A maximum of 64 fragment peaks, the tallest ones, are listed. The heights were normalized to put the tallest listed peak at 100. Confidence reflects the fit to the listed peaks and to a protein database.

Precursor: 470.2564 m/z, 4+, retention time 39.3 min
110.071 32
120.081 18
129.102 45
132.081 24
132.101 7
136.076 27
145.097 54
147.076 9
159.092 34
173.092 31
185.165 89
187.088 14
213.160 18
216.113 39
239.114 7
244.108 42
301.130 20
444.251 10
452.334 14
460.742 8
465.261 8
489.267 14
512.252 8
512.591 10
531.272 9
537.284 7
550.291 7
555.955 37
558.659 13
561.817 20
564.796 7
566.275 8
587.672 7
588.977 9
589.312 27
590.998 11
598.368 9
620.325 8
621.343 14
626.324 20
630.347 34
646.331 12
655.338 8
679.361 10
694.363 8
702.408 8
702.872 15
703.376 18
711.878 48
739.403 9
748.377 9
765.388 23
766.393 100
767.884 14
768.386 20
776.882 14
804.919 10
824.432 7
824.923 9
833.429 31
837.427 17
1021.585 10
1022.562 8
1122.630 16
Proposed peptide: IVGWYHTGPKLHKNDI [99%]
Formula: C88H132N24O22 | Monoisotopic mass: 1876.9948 Da | Precursor mass error: +0.9 ppm | Cleavages seen: 11 of 15 | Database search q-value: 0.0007 | Source protein: 26S proteasome non-ATPase regulatory subunit 7 (PSMD7, P51665) | Measured neutral mass: 1876.996 Da
Identified fragments: immonium H = 110.071, y1 = 132.101, immonium Y = 136.076, immonium W = 159.092, a2 = 185.165, b2 = 213.160, int(GW-CO) = 216.113, int(HT) = 239.114, int(GW) = 244.108, int(YH) = 301.130, y4 = 489.267, y14+++ = 555.955, y10++ = 561.817, y15+++ = 588.977, y11-H2O++ = 621.343, y5 = 626.324, y11++ = 630.347, y12-H2O++ = 702.872, y12-H2O++ 13C = 703.376, y12++ = 711.878, y6 = 739.403, y13++ = 804.919, y14-NH3++ = 824.923, y14++ = 833.429, y9 = 1021.585, y10 = 1122.630

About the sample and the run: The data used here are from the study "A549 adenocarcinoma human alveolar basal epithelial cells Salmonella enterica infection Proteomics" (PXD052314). Species listed for the study: Escherichia coli and Homo sapiens. Conditions of this sample: strain: A549; material: cells. No digest: the peptides were measured without adding a protease. Instrument: Orbitrap Exploris 480 (fragmentation by HCD).